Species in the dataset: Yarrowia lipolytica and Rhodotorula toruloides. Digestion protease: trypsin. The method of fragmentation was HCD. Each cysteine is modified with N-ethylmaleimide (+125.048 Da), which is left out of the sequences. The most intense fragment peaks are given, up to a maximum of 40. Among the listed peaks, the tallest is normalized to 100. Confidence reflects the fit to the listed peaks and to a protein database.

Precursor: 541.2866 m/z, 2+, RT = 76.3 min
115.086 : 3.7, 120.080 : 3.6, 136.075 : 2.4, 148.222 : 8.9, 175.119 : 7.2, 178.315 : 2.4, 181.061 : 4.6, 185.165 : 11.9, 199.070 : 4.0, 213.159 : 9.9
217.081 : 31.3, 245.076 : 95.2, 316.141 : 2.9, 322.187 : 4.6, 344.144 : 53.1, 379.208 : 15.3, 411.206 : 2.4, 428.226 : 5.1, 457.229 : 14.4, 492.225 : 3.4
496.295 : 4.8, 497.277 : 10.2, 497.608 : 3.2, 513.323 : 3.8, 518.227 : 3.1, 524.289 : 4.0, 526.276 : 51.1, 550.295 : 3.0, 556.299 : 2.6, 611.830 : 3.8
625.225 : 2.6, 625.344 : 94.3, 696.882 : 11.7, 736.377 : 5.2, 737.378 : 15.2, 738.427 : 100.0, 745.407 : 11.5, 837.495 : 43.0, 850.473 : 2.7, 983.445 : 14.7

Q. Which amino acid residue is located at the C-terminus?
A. Arginine, i.e. R.

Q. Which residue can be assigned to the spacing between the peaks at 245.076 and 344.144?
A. The interval measures 99.068 and matches valine (V), residue mass 99.068.

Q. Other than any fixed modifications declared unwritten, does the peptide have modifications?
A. Yes. To report: deamidation on Q2.

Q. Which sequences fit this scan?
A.
1. DQ[Deamidated]VIVFGFR (98%)

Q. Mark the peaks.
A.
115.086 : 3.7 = unassigned, 120.080 : 3.6 = Imm-F, 136.075 : 2.4 = unassigned, 148.222 : 8.9 = unassigned, 175.119 : 7.2 = y1, 178.315 : 2.4 = unassigned, 181.061 : 4.6 = unassigned, 185.165 : 11.9 = int VI-CO, 199.070 : 4.0 = unassigned, 213.159 : 9.9 = int VI
217.081 : 31.3 = a2, 245.076 : 95.2 = b2, 316.141 : 2.9 = unassigned, 322.187 : 4.6 = y2, 344.144 : 53.1 = b3, 379.208 : 15.3 = y3, 411.206 : 2.4 = unassigned, 428.226 : 5.1 = unassigned, 457.229 : 14.4 = b4, 492.225 : 3.4 = unassigned
496.295 : 4.8 = unassigned, 497.277 : 10.2 = unassigned, 497.608 : 3.2 = unassigned, 513.323 : 3.8 = unassigned, 518.227 : 3.1 = unassigned, 524.289 : 4.0 = unassigned, 526.276 : 51.1 = y4, 550.295 : 3.0 = unassigned, 556.299 : 2.6 = b5, 611.830 : 3.8 = unassigned
625.225 : 2.6 = unassigned, 625.344 : 94.3 = y5, 696.882 : 11.7 = unassigned, 736.377 : 5.2 = unassigned, 737.378 : 15.2 = unassigned, 738.427 : 100.0 = y6, 745.407 : 11.5 = unassigned, 837.495 : 43.0 = y7, 850.473 : 2.7 = unassigned, 983.445 : 14.7 = unassigned

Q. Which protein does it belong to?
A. 37S ribosomal protein s24 (Rt10032_c12g4925, A0A511KKK5, Rhodotorula toruloides), residues 281 to 289 (shared; other genes: 2).

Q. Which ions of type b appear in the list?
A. b2, b3, b4 and b5.

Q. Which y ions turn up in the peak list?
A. y1, y2, y3, y4, y5, y6 and y7.